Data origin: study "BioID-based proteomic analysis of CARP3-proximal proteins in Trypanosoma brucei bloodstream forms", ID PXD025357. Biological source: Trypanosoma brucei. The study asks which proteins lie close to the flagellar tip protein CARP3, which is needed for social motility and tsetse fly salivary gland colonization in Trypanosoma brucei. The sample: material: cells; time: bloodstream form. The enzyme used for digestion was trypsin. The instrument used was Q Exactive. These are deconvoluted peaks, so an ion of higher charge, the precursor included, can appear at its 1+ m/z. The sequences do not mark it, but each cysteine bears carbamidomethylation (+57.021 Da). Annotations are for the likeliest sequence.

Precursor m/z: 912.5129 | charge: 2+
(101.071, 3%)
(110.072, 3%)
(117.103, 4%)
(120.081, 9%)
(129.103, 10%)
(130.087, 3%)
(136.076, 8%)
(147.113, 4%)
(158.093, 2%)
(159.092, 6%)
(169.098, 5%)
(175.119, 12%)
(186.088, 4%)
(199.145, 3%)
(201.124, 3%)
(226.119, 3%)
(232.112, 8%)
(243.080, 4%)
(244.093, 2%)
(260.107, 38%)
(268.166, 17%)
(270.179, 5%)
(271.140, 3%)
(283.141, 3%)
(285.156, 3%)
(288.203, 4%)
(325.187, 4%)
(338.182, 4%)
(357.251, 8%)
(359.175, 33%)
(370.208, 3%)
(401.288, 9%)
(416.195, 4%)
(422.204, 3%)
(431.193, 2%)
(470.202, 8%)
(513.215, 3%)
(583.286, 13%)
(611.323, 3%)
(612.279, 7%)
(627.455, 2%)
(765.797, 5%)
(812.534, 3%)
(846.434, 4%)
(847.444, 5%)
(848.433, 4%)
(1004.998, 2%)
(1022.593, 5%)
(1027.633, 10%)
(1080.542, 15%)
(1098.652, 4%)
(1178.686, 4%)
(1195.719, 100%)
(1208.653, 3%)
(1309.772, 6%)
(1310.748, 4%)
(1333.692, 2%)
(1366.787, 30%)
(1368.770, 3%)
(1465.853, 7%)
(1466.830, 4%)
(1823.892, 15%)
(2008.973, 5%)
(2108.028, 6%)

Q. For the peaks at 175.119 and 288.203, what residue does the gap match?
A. The difference is 113.084, which corresponds to leucine or isoleucine (L/I), residue mass 113.084.

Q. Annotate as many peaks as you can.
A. 175.119 y1, 288.203 y2, 401.288 y3, 627.455 y5, 812.534 y7, 1027.633 y9, 1195.719 y11, 1309.772 y12, 1366.787 y13, 1465.853 y14, 260.107 b2, 359.175 b3, 158.093 y1-NH3, 1178.686 y11-NH3, 612.279 b6-NH3, 232.112 a2, 169.098 int(PA), 186.088 int(AN), 199.145 int(VV), 271.140 int(VGN), 283.141 int(NPA), 370.208 int(VVGN), 416.195 int(CVVG)

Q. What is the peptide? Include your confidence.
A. VCVVGNPANTNALILLR
Match probability: 99%